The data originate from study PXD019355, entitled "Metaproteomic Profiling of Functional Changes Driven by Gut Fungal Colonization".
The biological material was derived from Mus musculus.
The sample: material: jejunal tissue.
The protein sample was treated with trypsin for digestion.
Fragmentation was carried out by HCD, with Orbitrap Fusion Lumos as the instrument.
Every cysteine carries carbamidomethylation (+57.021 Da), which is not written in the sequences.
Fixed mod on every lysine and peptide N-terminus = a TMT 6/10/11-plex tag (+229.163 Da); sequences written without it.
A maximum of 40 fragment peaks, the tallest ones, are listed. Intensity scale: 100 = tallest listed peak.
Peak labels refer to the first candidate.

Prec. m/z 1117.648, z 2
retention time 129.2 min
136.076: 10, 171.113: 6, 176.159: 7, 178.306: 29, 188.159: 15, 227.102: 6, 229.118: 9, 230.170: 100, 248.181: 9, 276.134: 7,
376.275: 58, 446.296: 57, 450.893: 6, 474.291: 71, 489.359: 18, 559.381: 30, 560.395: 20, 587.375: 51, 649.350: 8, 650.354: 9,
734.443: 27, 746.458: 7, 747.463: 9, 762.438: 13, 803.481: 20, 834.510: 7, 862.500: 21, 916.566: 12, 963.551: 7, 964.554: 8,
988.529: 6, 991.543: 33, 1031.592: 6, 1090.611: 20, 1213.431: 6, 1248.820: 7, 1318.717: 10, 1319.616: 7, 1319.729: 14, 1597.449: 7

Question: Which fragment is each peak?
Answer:
376.28 y(1)
489.36 y(2)
560.40 y(3)
746.46 y(5)
803.48 y(6)
916.57 y(7)
1031.59 y(8)
474.29 b(2)
587.38 b(3)
734.44 b(4)
862.50 b(5)
991.54 b(6)
1090.61 b(7)
1318.72 b(9)
446.30 a(2)
559.38 a(3)
834.51 a(5)
963.55 a(6)
171.11 LG internal
229.12 EV internal
276.13 FQ internal
230.17 tag ion
964.55 a(6) M+1
1319.73 b(9) M+1

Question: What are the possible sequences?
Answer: PFIFQEVIDLGGEAIK
Estimated probability: 99%

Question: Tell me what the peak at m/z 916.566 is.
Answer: The ion at m/z 916.566 is y(7), corresponding to the last 7 residues (LGGEAIK), charge 1+.

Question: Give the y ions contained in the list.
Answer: y1, y2, y3, y5, y6, y7 and y8.

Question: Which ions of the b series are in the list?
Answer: b2, b3, b4, b5, b6, b7 and b9.